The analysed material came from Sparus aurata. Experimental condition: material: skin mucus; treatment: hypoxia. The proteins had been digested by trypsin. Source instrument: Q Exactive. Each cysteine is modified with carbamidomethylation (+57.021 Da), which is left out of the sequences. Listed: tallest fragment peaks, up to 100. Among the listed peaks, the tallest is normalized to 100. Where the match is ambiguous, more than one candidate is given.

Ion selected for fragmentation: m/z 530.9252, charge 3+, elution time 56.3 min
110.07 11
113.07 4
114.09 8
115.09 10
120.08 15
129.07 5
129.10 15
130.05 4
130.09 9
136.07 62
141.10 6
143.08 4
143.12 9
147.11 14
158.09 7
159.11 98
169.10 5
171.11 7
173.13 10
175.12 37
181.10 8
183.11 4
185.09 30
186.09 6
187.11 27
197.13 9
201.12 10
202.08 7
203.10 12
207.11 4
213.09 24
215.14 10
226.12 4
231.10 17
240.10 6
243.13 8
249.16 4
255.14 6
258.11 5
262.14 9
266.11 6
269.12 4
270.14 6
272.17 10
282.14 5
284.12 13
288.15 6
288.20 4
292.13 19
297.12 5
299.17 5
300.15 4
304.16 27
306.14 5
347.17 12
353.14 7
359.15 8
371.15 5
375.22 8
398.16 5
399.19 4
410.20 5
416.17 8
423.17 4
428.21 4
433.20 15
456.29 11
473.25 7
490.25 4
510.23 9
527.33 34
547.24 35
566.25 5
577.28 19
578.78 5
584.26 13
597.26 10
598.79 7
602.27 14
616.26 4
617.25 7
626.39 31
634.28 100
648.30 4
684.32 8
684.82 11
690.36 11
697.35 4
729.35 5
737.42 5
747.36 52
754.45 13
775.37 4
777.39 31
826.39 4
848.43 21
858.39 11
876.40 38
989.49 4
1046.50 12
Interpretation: SVTEQGLELSNEER
Probability correct: 99%
Modifications: none
Theoretical neutral mass: 1589.7533 Da
Mass error: +0.3 ppm
Cleavages seen: 11 of 13
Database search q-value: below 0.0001
From protein: Tyrosine 3-monooxygenase/tryptophan 5-monooxygenase activation protein beta (YWHAB, A0A671UQC4)
Organism: Sparus aurata
Precursor neutral mass: 1589.754 Da
Peak labels:
634.28 y5
159.11 a2
747.36 y6
876.40 y7
175.12 y1
547.24 y4
187.11 b2
304.16 y2
231.10 int. TE
433.20 y3
602.27 b6
584.26 b6-18
203.10 int. TE-28
1046.50 y9
858.39 y7-18
173.13 int. VT-28
215.14 int. LE-28
201.12 int. VT
143.12 int. GL-28
359.15 int. TEQ
416.17 y3-17
243.13 int. LE
158.09 y1-17
171.11 int. GL
202.08 int. SN
617.25 y5-17
186.09 int. QG
288.15 b3
240.10 int. EQ-18
270.14 b3-18
282.14 int. GLE-18
578.78 y10-18^2
258.11 int. EQ
169.10 b2-18
299.17 int. QGL
729.35 y6-18
989.49 y8
826.39 b8-18
300.15 int. GLE
616.26 y5-18
428.21 int. EQGL
697.35 b7-18
399.19 b4-18
183.11 int. VT-18
Another precursor seems to contribute: DPASLSDLDK, 2+, precursor 530.76. Ions: y1 147.11, b2 213.09, y2 262.14, b3 284.12, b4 371.15, y3 375.22, y4 490.25, y5 577.28, y6 690.36, y7 777.39, y8 848.43